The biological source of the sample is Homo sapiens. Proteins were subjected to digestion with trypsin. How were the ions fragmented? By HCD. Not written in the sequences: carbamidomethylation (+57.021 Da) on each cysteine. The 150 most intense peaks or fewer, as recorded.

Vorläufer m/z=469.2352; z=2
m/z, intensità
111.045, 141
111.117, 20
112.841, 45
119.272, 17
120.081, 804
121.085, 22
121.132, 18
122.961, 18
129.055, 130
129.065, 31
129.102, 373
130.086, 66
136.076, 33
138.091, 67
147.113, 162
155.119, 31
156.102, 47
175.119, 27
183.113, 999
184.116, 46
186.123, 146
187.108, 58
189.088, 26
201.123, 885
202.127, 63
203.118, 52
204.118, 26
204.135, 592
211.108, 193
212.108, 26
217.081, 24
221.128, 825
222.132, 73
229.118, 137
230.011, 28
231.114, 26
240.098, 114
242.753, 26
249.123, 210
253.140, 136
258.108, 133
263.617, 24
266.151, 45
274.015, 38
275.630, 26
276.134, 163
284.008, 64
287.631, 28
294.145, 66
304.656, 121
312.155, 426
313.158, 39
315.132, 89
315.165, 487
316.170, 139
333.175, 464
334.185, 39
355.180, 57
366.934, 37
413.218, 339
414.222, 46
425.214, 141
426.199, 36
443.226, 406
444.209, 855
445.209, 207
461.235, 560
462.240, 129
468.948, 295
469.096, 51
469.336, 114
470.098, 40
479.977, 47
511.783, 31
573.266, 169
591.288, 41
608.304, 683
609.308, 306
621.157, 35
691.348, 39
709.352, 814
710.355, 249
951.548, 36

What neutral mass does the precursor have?
936.456 Da, the result of (m/z minus 1.00728) times 2.

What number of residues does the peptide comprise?
8 amino acid residues.

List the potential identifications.
EVTFQEGK, secure

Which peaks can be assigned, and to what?
120.081,imm F
121.085,imm F M+1
129.102,y1-H2O
130.086,y1-NH3
147.113,y1
186.123,y2-H2O
187.108,y2-NH3
201.123,a2
202.127,a2 M+1
204.135,y2
211.108,b2-H2O
221.128,internal TF-CO
222.132,internal TF-CO M+1
229.118,b2
231.114,internal TF-H2O
240.098,internal QE-H2O
249.123,internal TF
258.108,internal QE
276.134,internal FQ
304.656,y5^2
312.155,b3-H2O
313.158,b3-H2O M+1
315.132,internal QEG
315.165,y3-H2O
316.170,y3-H2O M+1
333.175,y3
355.180,y6^2
443.226,y4-H2O
444.209,y4-NH3
445.209,y4-NH3 M+1
461.235,y4
462.240,y4 M+1
608.304,y5
609.308,y5 M+1
691.348,y6-H2O
709.352,y6
710.355,y6 M+1

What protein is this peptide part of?
Ras-related protein Rab-17 (RAB17, Q9H0T7), residues 141 to 148.

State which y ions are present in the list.
y1, y2, y3, y4, y5 and y6.

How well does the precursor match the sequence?
The calculated m/z is 469.2349, so the error is +0.6 ppm.

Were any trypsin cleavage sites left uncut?
It has none.